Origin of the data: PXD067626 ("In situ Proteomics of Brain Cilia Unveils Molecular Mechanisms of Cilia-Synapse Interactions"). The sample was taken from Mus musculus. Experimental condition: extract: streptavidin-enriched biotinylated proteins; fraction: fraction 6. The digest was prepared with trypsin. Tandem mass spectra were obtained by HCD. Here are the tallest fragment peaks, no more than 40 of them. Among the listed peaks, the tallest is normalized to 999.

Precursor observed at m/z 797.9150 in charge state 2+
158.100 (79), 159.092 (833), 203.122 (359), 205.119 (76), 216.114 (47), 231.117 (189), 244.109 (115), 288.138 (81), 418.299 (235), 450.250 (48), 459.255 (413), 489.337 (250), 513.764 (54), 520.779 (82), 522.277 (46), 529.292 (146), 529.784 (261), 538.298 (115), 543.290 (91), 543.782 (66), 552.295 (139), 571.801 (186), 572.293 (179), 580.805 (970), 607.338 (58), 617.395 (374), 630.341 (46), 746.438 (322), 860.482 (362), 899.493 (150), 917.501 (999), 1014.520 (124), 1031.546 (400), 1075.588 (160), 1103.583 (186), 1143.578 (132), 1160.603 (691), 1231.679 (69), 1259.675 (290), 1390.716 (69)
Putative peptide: [TMTpro]-LAQENGWGVMVS
Reliability: high, 99%
Molecular formula: C64[13C]7H112N16[15N]2O21S
Monoisotopic mass: 1593.8146 Da
Mass error: +0.6 ppm
Intensity explained: 63%
Cleavages seen: 10 of 11
Measured neutral mass: 1593.815 Da
Order not fixed by the main ion series: V11-S12
Assignments: immonium W 159.092, int. VM-CO 203.122, y2 205.119, int. GW-CO 216.114, int. VM 231.117, int. GW 244.109, int. GVM 288.138, b1 418.299, b2 489.337, b3 617.395, b4 746.438, b5 860.482, b6-H2O 899.493, b6 917.501, a7 1075.588, b7 1103.583, b8-NH3 1143.578, b8 1160.603, a9 1231.679, b9 1259.675, b10 1390.716